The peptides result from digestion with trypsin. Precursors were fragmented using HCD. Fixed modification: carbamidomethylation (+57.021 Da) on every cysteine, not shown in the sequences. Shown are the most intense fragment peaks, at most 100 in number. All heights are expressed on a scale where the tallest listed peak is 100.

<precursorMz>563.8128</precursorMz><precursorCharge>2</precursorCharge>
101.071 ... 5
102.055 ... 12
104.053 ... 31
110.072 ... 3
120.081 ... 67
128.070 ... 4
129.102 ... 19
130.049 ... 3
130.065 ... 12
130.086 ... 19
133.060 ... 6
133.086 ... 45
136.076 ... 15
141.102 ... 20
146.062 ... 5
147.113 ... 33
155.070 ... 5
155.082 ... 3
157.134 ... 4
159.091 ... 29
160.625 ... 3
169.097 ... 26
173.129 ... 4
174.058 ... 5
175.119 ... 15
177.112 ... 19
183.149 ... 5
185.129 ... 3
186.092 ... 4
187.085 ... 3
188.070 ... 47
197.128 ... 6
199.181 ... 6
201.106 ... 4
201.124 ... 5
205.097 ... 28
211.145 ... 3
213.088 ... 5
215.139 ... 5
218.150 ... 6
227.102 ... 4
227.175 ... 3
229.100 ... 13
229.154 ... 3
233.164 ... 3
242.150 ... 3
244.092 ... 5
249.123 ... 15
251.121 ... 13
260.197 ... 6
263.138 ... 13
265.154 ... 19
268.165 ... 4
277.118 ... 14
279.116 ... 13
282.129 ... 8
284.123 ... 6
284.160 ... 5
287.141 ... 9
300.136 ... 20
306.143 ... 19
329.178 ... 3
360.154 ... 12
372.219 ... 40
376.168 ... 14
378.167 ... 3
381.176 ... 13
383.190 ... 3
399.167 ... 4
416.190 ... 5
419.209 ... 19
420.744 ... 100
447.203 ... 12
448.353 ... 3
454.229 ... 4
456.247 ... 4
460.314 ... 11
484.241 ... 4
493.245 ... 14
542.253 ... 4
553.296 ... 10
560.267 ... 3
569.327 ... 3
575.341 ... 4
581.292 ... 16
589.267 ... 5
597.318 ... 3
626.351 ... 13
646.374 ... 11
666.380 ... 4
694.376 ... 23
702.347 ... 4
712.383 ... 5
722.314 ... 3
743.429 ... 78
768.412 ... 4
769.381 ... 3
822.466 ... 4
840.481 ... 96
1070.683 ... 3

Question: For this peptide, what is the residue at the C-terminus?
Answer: Lysine [K].

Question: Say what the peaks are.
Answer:
  147.113 y1 +K
  260.197 y2 +L
  460.314 y4 +SL
  575.341 y5 +D
  646.374 y6 +A
  743.429 y7 +P
  372.219 y7++
  840.481 y8 +P
  420.744 y8++
  174.058 b1 +(+42.01)-M
  287.141 b2 +I
  129.102 y1-H2O
  130.086 y1-NH3
  822.466 y8-H2O
  146.062 a1
  284.123 PAD internal
  381.176 PPAD internal
  484.241 PADSL internal
  581.292 PPADSL internal
  104.053 immonium M

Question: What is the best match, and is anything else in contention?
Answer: (+42.01)-MIPPADSLLK [99%]

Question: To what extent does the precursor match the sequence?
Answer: The m/z calculates to 563.8125, so the error is +0.6 ppm.

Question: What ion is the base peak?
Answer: The peak at m/z 420.744 is y8++: the last 8 residues (PPADSLLK), charge 2+.

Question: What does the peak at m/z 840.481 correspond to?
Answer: The m/z 840.481 peak is y8, meaning the last 8 residues (PPADSLLK), charge 1+.